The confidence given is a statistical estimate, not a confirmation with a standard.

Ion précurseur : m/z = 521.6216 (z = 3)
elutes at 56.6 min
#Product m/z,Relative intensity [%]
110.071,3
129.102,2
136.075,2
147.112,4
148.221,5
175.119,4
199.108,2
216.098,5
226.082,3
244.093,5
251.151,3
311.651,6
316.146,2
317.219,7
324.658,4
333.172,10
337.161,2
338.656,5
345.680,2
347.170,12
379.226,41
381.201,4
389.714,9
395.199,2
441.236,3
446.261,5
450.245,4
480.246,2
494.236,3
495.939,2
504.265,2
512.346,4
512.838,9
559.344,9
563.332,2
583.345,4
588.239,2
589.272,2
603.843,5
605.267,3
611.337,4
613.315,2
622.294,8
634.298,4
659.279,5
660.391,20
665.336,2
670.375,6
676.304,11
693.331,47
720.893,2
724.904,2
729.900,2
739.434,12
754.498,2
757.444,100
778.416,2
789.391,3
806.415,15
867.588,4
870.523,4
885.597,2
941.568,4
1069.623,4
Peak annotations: 757.44 (y7), 693.33 (b6), 379.23 (y7^2), 660.39 (y6), 806.42 (b7), 347.17 (b6^2), 739.43 (y7-H2O), 676.30 (b6-NH3), 559.34 (y5), 622.29 (b5), 317.22 (y3), 311.65 (b5^2), 244.09 (b2), 216.10 (a2), 603.84 (y11^2), 338.66 (b6-NH3^2), 446.26 (y4), 450.25 (internal IHQA), 1069.62 (y10), 941.57 (y9), 870.52 (y8), 611.34 (internal PTLEGL), 147.11 (y1), 251.15 (internal IH), 110.07 (immonium H), 605.27 (b5-NH3), 494.24 (b4), 789.39 (b7-NH3), 226.08 (b2-H2O), 441.24 (internal PTLE), 129.10 (y1-H2O), 665.34 (a6), 199.11 (internal PT), 724.90 (y13^2), 778.42 (a7), 337.16 (internal HQA), 395.20 (b7-NH3^2)
Assignment: NEIHQALPTLEGLK
Chance of being right: 99%
Also possible: nothing close
Modified residues: none
Formula: C69H115N19O22
Error: -2.2 ppm
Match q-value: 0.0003
Neutral mass: 1561.843 Da
Order taken from the database: G12-L13

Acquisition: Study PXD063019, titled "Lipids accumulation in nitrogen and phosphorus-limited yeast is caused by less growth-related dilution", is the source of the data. Species in the dataset: Yarrowia lipolytica and Rhodotorula toruloides. Conditions of this sample: strain: IFO0880; material: cells; method: label-free data-dependent acquisition, Orbitrap Fusion Lumos. Proteolytic enzyme: trypsin. Ion dissociation was performed by HCD.